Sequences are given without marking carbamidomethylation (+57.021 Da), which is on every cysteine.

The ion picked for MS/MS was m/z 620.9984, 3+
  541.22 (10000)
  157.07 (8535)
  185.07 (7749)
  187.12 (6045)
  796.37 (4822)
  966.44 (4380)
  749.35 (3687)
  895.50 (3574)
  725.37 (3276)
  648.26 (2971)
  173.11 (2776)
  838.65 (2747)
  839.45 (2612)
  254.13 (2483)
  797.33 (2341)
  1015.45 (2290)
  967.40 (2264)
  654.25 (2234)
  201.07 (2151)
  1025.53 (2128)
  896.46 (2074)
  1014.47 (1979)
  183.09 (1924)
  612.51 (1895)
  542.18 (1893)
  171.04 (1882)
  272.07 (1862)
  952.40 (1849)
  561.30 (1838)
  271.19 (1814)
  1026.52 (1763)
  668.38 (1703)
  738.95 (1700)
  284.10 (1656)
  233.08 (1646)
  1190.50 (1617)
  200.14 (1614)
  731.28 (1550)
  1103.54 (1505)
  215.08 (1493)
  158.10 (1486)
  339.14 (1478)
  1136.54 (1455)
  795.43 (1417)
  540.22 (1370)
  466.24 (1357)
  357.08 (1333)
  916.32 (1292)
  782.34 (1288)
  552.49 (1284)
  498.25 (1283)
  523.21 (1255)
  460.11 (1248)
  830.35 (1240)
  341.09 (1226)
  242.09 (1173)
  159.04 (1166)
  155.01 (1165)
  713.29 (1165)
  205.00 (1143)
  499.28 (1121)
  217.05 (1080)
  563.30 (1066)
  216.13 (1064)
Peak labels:
157.07: a2+
185.07: y1+ or b2+
254.13: b3-H2O+
271.19: y5++
272.07: b3+
339.14: y3-H2O+
357.08: y3+
523.21: y5-H2O+
541.22: y5+
542.18: y5+ iso1
552.49: y11++
654.25: y6+
725.37: y7+
738.95: y15++
795.43: y16++
796.37: y8+
797.33: y8+ iso1
966.44: y10+ or b10+
1103.54: y11+
1136.54: b12+
1190.50: y12+
Peptide call: ALSLSQASHAVAALPSGDR(+10.01)
How sure: 99%
Mods: a heavy SILAC label on R19
Elemental formula: C72[13C]6H131N21[15N]4O27
Monoisotopic mass: 1859.9729 Da
Precursor error: +0.3 ppm
Source protein: E3 ubiquitin-protein ligase TRIM56 (TRIM56, Q9BRZ2)
Location: 584-602
Taxon: Homo sapiens
Measured neutral mass: 1859.973 Da

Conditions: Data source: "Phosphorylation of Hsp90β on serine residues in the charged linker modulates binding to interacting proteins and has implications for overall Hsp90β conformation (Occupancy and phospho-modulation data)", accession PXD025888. This sample is of Homo sapiens origin. Spectra from Orbitrap Fusion. Fragment tolerance: 0.5 m/z.